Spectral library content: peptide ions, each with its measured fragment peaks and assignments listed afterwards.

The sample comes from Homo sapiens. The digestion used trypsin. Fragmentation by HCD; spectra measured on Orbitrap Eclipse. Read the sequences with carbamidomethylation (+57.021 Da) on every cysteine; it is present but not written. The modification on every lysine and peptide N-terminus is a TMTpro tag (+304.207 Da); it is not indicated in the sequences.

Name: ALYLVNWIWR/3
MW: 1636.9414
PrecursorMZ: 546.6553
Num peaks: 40
136.075 314 imm Y
159.091 295 imm W
175.118 238 y1+
181.557 119
181.564 98
185.164 43
230.170 42
272.174 53
273.134 135 internal NW-CO
284.102 41
301.129 108 internal NW
305.214 84 intact tag
327.145 48
331.179 45
344.171 155 y2-NH3+
348.256 103 a1+
355.179 44
361.198 155 y2+
376.251 519 b1+
390.303 46
400.197 45 internal VNW
414.214 43 internal NWI
418.298 74
457.255 44 y3-NH3+
461.304 88
461.340 82 a2+
474.282 205 y3+
475.320 123
489.335 781 b2+
624.404 232 a3+
652.399 999 b3+
660.361 229 y4+
737.487 64 a4+
757.378 99 y5-NH3+
765.483 328 b4+
774.404 524 y5+
785.372 47
856.446 71 y6-NH3+
873.472 267 y6+
986.555 70 y7+
Match confidence: high